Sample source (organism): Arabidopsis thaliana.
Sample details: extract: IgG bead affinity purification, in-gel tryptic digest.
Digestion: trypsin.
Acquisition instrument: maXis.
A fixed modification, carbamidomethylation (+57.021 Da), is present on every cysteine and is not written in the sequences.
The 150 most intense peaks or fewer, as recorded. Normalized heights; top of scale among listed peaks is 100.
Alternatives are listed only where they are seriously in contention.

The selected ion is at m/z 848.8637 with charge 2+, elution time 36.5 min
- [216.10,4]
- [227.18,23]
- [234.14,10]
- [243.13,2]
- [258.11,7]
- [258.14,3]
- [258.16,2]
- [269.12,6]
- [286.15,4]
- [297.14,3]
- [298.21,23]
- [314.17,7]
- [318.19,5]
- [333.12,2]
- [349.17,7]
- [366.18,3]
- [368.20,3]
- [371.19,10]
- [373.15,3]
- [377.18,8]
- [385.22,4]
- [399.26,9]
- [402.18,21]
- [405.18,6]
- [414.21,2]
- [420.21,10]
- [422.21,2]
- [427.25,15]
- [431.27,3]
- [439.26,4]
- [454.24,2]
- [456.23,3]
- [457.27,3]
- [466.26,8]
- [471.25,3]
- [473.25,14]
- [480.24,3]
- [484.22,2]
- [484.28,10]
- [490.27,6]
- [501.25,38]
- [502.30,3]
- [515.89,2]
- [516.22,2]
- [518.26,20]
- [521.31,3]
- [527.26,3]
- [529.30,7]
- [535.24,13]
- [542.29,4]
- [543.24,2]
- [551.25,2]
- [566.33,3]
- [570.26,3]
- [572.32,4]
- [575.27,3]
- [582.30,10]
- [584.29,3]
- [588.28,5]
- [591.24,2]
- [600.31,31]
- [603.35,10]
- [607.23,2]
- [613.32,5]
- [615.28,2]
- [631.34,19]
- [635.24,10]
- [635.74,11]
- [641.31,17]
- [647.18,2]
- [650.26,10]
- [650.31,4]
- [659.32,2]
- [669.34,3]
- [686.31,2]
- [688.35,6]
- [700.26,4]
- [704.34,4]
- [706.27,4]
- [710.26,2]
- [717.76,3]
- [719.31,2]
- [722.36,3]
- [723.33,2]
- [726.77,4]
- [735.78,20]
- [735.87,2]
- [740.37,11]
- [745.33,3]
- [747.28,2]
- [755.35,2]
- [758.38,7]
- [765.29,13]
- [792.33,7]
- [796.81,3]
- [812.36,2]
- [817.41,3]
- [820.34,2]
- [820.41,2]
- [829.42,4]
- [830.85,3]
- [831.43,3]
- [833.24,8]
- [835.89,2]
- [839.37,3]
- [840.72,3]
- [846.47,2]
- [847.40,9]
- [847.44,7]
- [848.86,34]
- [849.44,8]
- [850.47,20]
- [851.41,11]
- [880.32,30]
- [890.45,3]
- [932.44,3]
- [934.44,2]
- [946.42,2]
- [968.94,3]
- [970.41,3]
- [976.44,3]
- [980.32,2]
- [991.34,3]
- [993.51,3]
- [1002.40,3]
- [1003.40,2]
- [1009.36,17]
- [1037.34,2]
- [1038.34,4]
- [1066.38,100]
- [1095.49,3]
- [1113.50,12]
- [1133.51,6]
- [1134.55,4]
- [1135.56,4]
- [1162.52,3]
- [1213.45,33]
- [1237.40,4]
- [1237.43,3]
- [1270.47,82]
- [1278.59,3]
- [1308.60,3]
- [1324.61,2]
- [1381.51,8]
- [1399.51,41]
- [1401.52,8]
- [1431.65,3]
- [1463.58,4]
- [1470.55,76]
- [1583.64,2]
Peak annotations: y2 = 234.14, y3 = 349.17, y4 = 420.21, y5 = 535.24, y6 = 650.26, y7 = 765.29, y8 = 880.32, y9 = 1009.36, y10 = 1066.38, y11 = 1213.45, y11 2+ = 607.23, y12 = 1270.47, y12 2+ = 635.74, y13 = 1399.51, y13 2+ = 700.26, y14 = 1470.55, y14 2+ = 735.78, y15 = 1583.64, y15 2+ = 792.33, b2 = 227.18, b3 = 298.21, b4 = 427.25, b5 = 484.28, b6 = 631.34, b8 = 817.41, b9 = 932.44, b14 = 1463.58, y7-H2O = 747.28, y9-H2O = 991.34, y13-H2O = 1381.51, y14-H2O 2+ = 726.77, a4 = 399.26, a6 = 603.35, precursor 2+ = 848.86, AEG internal = 258.11, IAE internal = 314.17, IAEG internal = 371.19, AEGF internal = 405.18
Assignment: LIAEGFGEDDDDADSK 99%
Modifications: none; Molecular formula: C70H105N17O32; Precursor error: +1.0 ppm; Bonds covered: 14 of 15; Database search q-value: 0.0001; Observed mass: 1695.713 Da; Order not shown by the fragments: S15-K16